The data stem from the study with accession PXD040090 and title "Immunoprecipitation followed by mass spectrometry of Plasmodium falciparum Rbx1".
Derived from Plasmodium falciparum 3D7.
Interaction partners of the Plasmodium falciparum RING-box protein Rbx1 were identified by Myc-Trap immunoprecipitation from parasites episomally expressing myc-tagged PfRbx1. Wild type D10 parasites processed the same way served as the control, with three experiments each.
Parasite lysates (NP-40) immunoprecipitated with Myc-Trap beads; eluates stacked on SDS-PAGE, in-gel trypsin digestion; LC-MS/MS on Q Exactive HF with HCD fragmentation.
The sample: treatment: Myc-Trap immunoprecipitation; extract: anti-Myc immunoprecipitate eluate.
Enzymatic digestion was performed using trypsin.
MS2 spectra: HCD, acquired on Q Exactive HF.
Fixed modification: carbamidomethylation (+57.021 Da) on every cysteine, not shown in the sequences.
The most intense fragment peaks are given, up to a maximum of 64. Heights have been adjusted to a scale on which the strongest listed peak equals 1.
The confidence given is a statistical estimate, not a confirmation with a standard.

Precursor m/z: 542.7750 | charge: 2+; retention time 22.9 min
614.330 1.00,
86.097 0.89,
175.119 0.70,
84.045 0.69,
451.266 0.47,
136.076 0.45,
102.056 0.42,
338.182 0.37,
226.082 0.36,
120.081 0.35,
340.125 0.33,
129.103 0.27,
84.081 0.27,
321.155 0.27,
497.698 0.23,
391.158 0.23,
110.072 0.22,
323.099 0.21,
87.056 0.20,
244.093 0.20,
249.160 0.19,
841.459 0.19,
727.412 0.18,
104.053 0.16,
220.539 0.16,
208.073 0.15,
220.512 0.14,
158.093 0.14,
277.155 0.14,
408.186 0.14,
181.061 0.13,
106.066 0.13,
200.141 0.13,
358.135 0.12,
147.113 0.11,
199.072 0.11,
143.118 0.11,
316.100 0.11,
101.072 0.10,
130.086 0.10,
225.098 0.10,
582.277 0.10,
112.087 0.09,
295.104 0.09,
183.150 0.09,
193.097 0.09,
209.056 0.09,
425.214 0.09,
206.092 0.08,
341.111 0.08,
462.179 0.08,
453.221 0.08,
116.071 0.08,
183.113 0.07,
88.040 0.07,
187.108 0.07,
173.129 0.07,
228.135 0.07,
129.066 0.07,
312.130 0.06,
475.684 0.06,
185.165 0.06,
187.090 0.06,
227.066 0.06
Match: ENNIYIYR
Match confidence: confident
Precursor mass error: +0.5 ppm | Share of listed intensity explained: 61% | Backbone bonds with an ion: 6 of 7 | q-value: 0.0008 | From protein: Serine/threonine protein kinase VPS15, putative (PF3D7_0823000, Q8IB64) | Protein positions: 108-115 | Measured neutral mass: 1083.535 Da | Cleavage: one end was not made by the enzyme | Order not shown by the fragments: E1-N2
Marked peaks: y(1) (175.119) | y(2) (338.182) | y(3) (451.266) | y(4) (614.330) | y(5) (727.412) | y(6) (841.459) | b(2) (244.093) | b(3) (358.135) | y(1)-NH3 (158.093) | y(2)-NH3 (321.155) | b(2)-H2O (226.082) | b(2)-NH3 (227.066) | b(3)-H2O (340.125) | b(3)-NH3 (341.111) | a(1) (102.056) | internal-NI-CO (200.141) | internal-NI (228.135) | internal-IY-CO (249.160) | internal-IY (277.155) | imm. E-H2O (84.045) | imm. L/I (86.097) | imm. N (87.056) | imm. R-NH3 (112.087) | imm. Y (136.076)